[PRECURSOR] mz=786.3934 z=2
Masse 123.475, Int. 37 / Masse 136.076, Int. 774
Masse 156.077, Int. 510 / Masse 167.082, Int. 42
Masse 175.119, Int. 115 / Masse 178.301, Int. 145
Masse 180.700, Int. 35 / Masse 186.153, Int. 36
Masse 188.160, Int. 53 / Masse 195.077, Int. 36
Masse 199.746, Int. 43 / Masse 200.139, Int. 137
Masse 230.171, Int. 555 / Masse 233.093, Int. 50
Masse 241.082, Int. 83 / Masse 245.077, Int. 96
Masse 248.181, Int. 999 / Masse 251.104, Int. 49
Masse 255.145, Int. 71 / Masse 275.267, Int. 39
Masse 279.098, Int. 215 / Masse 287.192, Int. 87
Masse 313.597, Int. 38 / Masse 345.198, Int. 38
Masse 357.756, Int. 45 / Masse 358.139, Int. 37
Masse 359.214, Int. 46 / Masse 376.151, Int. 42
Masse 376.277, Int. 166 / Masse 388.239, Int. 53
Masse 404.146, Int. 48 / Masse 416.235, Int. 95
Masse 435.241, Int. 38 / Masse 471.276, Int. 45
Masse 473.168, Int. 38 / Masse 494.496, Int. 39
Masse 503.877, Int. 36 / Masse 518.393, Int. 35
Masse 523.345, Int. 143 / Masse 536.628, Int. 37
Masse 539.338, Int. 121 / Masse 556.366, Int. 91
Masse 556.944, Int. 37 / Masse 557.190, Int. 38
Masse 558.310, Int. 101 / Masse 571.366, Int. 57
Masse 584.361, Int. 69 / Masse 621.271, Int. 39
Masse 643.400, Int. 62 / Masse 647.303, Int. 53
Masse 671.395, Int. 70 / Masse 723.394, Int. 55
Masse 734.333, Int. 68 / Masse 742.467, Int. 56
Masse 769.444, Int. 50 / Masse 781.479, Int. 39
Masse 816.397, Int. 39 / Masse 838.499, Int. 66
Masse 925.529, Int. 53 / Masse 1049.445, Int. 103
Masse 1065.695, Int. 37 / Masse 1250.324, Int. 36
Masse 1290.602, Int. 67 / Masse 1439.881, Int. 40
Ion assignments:
- 376.277: y1
- 523.345: y2
- 287.192: b1
- 416.235: b2
- 647.303: b4
- 734.333: b5
- 1049.445: b8
- 388.239: a2
- 230.171: tag ion
Candidates: {"(tmt)-GEAC(cam)SAEDFK(tmt)": "highly likely"}
Mods: a TMT 6/10/11-plex tag on the N-terminus, carbamidomethylation on C4 and a TMT 6/10/11-plex tag on K10 | Molecular formula: C61[13C]8H108N14[15N]2O23S | Precursor error: +1.2 ppm | Source protein: Acid-sensing ion channel 1 (Asic1, Q6NXK8) | Organism: Mus musculus | Measured neutral mass: 1570.772 Da | Order not shown by the fragments: A3-C4, A6-D8

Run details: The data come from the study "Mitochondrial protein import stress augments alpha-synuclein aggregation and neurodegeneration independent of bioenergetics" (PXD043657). The sample is from Mus musculus. Sample conditions: material: spinal cord, Triton X-100 insoluble fraction; extract: 0.5% Triton X-100 insoluble fraction. Enzyme: trypsin. Tandem mass spectra were obtained on Orbitrap Fusion Lumos.